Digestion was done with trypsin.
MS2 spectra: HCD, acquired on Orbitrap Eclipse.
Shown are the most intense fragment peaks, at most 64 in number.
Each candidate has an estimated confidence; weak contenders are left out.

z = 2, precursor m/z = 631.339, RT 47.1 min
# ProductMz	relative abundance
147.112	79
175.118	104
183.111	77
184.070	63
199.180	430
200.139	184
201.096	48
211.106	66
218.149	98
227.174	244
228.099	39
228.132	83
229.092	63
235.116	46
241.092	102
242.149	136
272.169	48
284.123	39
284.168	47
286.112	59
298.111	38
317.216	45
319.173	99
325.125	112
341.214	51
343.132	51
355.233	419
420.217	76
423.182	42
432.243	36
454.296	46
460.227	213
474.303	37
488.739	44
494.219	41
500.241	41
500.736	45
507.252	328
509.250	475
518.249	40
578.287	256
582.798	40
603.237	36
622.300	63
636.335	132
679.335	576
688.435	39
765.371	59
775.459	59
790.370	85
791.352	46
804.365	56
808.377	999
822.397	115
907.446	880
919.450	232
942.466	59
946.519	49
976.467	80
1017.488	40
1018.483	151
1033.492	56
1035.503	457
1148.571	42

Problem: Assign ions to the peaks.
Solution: 808.377 -> y8, 907.446 -> y9, 679.335 -> y7, 509.250 -> y10-H2O++, 1035.503 -> y10, 199.180 -> a2, 355.233 -> b3, 507.252 -> y5, 578.287 -> y6, 227.174 -> b2, 200.139 -> internal QV-CO, 1018.483 -> y10-NH3, 242.149 -> internal LQ, 175.118 -> y1, 790.370 -> y8-H2O, 228.132 -> internal QV, 420.217 -> y4, 341.214 -> internal LQV, 791.352 -> y8-NH3, 454.296 -> b4, 518.249 -> y10++, 1017.488 -> y10-H2O

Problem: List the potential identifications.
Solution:
1. LLQVETASSSAR: very high
Probably mixed in: GGGGGGPGEGFDVAK, charge 2, m/z 631.29; its peaks: 147.112 -> y1, 218.149 -> y2, 229.092 -> b4, 286.112 -> b5, 317.216 -> y3, 343.132 -> b6, 432.243 -> y4, 636.335 -> y6, 765.371 -> y7, 822.397 -> y8, 919.450 -> y9, 976.467 -> y10, 1033.492 -> y11